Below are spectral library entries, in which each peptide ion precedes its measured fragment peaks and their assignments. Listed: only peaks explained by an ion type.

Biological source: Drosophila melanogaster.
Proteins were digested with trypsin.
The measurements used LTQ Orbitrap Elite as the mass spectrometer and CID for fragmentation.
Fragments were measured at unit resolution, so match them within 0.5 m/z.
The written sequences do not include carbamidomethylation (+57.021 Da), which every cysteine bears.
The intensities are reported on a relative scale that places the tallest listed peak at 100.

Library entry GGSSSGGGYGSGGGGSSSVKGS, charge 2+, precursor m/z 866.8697
> 291.32   7 = y3
> 708.62   37 = y8
> 822.61   100 = y10
> 823.74   50 = y10 13C
> 838.56   16 = y21^2
> 879.46   9 = y11
> 1005.62   7 = y13-H2O
> 1023.67   60 = y13
> 1024.73   11 = y13 13C
> 1186.70   38 = y14
> 1243.58   7 = y15
> 1357.69   20 = y17
> 1358.58   20 = y17 13C
> 1424.71   21 = b19-H2O
> 1675.82   8 = y21
Conf.: 0.99

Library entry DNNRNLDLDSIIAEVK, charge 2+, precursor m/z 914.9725
> 559.46   15 = y5
> 614.44   19 = b5
> 654.60   21 = y6-H2O
> 709.57   16 = b6-H2O
> 727.54   11 = b6
> 759.66   50 = y7
> 800.74   28 = y14^2
> 842.61   79 = b7
> 843.62   12 = b7 13C
> 857.96   100 = y15^2
> 955.68   23 = b8
> 956.77   16 = b8 13C
> 987.72   34 = y9
> 988.76   23 = y9 13C
> 1157.77   16 = b10
Conf.: 0.99